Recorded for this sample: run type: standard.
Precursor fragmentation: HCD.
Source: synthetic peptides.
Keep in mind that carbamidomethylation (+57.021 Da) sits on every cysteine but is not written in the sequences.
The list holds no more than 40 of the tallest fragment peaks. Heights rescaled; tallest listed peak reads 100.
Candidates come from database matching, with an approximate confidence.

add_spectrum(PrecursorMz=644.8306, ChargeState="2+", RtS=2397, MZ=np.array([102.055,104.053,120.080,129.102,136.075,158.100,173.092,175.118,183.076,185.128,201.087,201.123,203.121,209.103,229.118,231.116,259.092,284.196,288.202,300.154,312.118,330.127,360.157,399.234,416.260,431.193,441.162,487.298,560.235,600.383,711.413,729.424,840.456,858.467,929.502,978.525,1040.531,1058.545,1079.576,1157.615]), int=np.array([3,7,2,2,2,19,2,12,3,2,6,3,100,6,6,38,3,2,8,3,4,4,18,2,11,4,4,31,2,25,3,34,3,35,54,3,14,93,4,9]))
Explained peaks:
mz,ion
203.121,a2
1058.545,y9
929.502,y8
231.116,b2
858.467,y7
729.424,y6
487.298,y4
600.383,y5
360.157,b3
1040.531,y9-H2O
175.118,y1
416.260,y3
1157.615,y10
288.202,y2
104.053,M immonium
229.118,internal-VE
201.087,internal-EA
431.193,b4
312.118,internal-EAE-H2O
330.127,internal-EAE
201.123,internal-VE-CO
300.154,internal-VEA
259.092,internal-EE
840.456,y7-H2O
183.076,internal-EA-H2O
711.413,y6-H2O
102.055,E immonium
173.092,internal-EA-CO
185.128,internal-LA
560.235,b5
399.234,y3-NH3
Sequences that fit:
#1 MVEAEELAQLR (confidence 0.99)
Modifications: none; Chemical formula: C54H93N15O19S; Monoisotopic mass: 1287.6493 Da; Bond coverage: 10 of 10